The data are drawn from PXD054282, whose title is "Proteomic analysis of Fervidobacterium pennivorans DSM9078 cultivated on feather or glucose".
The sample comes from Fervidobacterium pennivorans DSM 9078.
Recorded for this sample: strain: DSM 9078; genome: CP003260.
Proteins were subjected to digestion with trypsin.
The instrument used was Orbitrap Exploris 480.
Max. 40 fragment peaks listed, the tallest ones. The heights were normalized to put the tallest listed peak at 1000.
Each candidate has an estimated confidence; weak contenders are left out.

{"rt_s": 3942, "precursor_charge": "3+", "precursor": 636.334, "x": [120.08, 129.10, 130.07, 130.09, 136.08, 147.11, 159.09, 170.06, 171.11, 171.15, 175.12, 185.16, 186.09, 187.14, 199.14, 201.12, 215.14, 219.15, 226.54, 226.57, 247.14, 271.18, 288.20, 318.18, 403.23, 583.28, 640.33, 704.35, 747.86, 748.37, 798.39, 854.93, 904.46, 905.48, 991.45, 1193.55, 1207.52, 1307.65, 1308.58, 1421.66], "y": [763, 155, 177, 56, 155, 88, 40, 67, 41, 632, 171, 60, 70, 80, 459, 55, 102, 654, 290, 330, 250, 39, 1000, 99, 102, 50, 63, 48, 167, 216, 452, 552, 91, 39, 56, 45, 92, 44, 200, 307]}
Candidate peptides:
  VVITSEIASGRFEDDIR [0.99]
Chemical formula: C82H135N23O29; Monoisotopic mass: 1905.9796 Da; Matched intensity: 59%; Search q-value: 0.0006; Protein: Cobalamin binding protein (Ferpe_1994, H9UEU9); Taxon: Fervidobacterium pennivorans; Termini: one end was not made by the enzyme; Order taken from the database: E6-I7, A8-D14
Ion assignments: F immonium 120.08, a2 171.15, y1 175.12, internal IT-CO 187.14, b2 199.14, internal IT 215.14, y2-NH3 271.18, y2 288.20, y3 403.23, y10^2 583.28, y12^2 704.35, y13^2 747.86, y13^2 13C 748.37, y14^2 798.39, y15^2 854.93, y16^2 904.46